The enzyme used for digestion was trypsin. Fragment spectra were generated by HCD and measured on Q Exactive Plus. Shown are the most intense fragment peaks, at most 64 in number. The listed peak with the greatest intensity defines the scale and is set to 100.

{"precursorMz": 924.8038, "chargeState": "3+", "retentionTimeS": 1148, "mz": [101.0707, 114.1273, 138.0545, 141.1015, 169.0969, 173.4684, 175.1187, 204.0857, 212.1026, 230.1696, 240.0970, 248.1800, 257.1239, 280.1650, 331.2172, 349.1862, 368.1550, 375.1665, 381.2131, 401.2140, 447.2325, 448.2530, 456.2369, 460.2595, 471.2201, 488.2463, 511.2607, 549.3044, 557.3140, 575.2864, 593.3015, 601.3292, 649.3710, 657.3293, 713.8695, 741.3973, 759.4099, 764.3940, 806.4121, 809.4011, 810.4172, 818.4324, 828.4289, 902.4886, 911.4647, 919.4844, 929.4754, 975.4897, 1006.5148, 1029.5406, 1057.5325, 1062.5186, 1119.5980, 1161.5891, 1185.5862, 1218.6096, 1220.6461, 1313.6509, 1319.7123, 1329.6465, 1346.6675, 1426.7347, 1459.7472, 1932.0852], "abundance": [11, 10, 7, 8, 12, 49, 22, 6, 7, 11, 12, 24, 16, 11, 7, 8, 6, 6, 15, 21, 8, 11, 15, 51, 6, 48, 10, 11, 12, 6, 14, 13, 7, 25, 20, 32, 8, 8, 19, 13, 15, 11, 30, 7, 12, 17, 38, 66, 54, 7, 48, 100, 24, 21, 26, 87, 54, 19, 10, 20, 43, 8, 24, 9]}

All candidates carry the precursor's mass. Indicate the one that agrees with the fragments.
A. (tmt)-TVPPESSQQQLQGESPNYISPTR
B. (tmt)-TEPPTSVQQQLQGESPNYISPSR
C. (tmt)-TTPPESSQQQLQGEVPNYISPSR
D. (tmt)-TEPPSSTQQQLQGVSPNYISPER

Answer: D

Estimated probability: 0.99
Matched peaks: 101.0707 Imm-Q, 175.1187 y1, 212.1026 int(PN), 230.1696 cleaved tag, 257.1239 int(QQ), 331.2172 b1, 375.1665 int(PNY), 401.2140 y3, 460.2595 b2, 471.2201 y4-NH3, 488.2463 y4, 557.3140 b3, 601.3292 y5, 741.3973 b5, 764.3940 y6, 810.4172 b6-H2O, 828.4289 b6, 911.4647 b7-H2O, 929.4754 b7, 975.4897 y8, 1029.5406 a8, 1057.5325 b8, 1062.5186 y9, 1161.5891 y10, 1185.5862 b9, 1218.6096 y11, 1313.6509 b10, 1329.6465 y12-NH3, 1346.6675 y12, 1426.7347 b11, 1459.7472 y13